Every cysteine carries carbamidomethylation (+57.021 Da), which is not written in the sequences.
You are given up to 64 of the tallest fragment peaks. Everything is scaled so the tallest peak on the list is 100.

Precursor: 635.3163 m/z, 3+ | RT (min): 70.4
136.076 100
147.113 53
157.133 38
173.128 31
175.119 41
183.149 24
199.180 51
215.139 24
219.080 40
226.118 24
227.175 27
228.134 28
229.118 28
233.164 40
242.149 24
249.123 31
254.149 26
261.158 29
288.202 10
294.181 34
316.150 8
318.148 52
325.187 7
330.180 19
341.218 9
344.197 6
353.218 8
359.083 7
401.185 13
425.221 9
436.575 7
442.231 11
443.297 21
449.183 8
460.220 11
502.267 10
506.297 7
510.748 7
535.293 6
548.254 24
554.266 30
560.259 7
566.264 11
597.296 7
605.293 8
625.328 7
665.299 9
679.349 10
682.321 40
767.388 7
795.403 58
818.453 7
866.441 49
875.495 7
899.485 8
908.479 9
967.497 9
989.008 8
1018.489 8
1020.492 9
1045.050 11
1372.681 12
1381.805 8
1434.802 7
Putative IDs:
- MSVTFIGNSTAIQEMFK, likely
- M(ox)AVTFIGNSTAIQEMFK, unlikely
Assigned peaks, taking the likeliest candidate: 147.11 -> y1; 294.18 -> y2; 425.22 -> y3; 554.27 -> y4; 682.32 -> y5; 795.40 -> y6; 866.44 -> y7; 967.50 -> y8; 219.08 -> b2; 318.15 -> b3; 566.26 -> b5; 679.35 -> b6; 665.30 -> y5-NH3; 401.19 -> b4-H2O; 548.25 -> b5-H2O; 1020.49 -> b10-H2O; 442.23 -> internal AIQE

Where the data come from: The digest was prepared with trypsin. The data come from Q Exactive HF.